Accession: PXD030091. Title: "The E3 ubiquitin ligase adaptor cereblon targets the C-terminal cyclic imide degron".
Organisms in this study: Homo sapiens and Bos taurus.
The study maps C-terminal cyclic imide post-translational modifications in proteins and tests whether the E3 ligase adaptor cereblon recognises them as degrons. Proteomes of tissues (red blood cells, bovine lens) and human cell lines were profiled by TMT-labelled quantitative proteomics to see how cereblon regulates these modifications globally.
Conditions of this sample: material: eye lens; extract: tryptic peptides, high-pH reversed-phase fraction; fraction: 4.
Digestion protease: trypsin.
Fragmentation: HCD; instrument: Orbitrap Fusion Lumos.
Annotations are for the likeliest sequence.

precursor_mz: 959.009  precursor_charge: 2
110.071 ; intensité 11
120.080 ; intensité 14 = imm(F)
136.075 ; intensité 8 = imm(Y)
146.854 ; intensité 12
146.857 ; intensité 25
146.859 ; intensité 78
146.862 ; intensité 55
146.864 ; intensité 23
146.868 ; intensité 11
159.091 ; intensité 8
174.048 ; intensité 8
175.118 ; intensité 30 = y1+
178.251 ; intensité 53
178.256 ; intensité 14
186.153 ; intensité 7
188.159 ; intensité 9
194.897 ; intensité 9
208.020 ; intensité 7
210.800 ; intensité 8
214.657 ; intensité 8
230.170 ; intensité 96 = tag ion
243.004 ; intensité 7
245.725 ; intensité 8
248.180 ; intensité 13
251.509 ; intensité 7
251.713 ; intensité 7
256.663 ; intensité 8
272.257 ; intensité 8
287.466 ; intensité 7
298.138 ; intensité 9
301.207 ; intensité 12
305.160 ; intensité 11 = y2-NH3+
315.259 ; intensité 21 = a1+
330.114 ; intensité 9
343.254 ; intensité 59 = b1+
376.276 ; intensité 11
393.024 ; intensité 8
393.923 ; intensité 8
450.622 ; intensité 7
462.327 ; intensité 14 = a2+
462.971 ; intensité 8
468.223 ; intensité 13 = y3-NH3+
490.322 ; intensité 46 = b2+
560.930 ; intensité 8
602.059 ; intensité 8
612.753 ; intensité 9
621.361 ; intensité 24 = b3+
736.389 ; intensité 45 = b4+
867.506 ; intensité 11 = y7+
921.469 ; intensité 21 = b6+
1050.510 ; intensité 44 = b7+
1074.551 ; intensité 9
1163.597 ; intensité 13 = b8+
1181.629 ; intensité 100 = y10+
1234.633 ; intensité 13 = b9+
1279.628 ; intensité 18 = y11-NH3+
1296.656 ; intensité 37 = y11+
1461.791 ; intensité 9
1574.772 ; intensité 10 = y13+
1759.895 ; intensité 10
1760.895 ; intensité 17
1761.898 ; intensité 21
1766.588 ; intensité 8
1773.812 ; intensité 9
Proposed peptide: [TMT6plex]-LFMDGQEIAVVYFR
Assignment confidence: 99%
Close rivals: n/a
PTMs: a TMT 6/10/11-plex tag on the N-terminus; Molecular formula: C87[13C]4H138N19[15N]O23S; Calculated monoisotopic mass: 1916.0069 Da; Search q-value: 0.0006; Source protein: Glutathione synthetase (GSS, Q5EAC2); Organism: Bos taurus; Measured neutral mass: 1916.003 Da